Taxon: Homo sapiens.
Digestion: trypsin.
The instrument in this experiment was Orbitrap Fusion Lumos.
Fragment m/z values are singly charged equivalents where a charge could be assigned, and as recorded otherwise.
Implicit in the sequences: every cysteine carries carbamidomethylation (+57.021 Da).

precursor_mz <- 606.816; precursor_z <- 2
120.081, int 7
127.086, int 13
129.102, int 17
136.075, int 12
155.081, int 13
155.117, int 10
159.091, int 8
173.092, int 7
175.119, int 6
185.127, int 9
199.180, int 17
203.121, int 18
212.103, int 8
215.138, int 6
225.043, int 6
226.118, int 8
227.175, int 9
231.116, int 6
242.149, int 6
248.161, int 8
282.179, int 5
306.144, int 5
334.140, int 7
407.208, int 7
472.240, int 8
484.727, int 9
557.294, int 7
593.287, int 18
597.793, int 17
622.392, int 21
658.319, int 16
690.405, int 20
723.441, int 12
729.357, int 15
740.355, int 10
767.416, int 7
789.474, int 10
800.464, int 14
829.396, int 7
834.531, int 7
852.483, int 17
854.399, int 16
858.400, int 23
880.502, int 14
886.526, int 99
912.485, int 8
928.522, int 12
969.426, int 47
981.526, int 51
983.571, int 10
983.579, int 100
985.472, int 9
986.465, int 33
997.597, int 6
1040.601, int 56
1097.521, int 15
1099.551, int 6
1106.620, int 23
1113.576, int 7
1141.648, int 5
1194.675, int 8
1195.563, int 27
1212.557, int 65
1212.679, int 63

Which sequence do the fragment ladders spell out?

The precursor m/z of 606.816 at charge 2+ translates to a neutral mass of 1211.617 Da.

Reading the y ions from the C-terminus, with water plus a proton (19.018) as the start:
y1 185.127: +166.109 = R(+10.01)
y2 242.149: +57.022 = G
y4 472.240: +230.091 = a gap that could be E + T, or M + V
y5 658.319: +186.079 = W
y6 729.357: +71.038 = A
y7 858.400: +129.043 = E
y8 986.465: +128.065 = Q
y9 1099.551: +113.086 = L/I
Going from the last y ion to the whole peptide (MH+): 113.07 = L/I

Together the steps give LLQEAW[gap 230.091]GR[Label:13C(6)15N(4)], with each open stretch written as its mass. Any L could be I.

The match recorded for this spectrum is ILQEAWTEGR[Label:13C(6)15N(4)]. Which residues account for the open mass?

TE accounts for the 230.091 gap (calc. 230.090).
Whole peptide: calculated 1211.617 Da, measured 1211.617.

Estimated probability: 0.99
Peak annotations: 185.127: y1+, 242.149: y2+, 472.240: y4+, 658.319: y5+, 729.357: y6+, 858.400: y7+, 986.465: y8+, 1099.551: y9+, 227.175: b2+, 969.426: y8-NH3+, 484.727: y8-H2O++, 199.180: a2+, 159.091: immonium W